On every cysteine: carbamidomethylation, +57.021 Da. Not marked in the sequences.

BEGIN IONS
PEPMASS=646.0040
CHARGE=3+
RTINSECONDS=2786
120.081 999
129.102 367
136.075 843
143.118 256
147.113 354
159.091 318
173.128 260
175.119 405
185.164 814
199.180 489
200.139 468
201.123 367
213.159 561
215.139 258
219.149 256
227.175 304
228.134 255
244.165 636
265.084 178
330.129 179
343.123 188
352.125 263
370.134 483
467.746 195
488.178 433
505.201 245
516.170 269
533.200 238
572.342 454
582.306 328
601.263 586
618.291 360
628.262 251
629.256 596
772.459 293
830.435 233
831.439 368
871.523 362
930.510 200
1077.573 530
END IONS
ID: DGSTLGSGNYIVTVGLGTPK (confidence 90%)
Modifications: none; Theoretical neutral mass: 1934.9949 Da; Precursor error: -2.5 ppm; Intensity explained: 24%; Residues whose order the peaks leave open: D1-I11, T13-V14, G15-T18
Fragment matches:
ion	m/z
y1-H2O	129.102
imm Y	136.075
y1	147.113
int. GLG	228.134
y2	244.165
b4-H2O	343.123
y6	572.342
y8	772.459
y9	871.523

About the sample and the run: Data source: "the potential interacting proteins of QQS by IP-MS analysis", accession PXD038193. The sample under study is from Arabidopsis thaliana. Sample details: material: anthers; time: flower stage 12-15; genotype: QQS overexpression (35S:QQS-Flag); extract: anti-FLAG immunoprecipitation. Enzyme: trypsin. Instrument and fragmentation method: LTQ, HCD.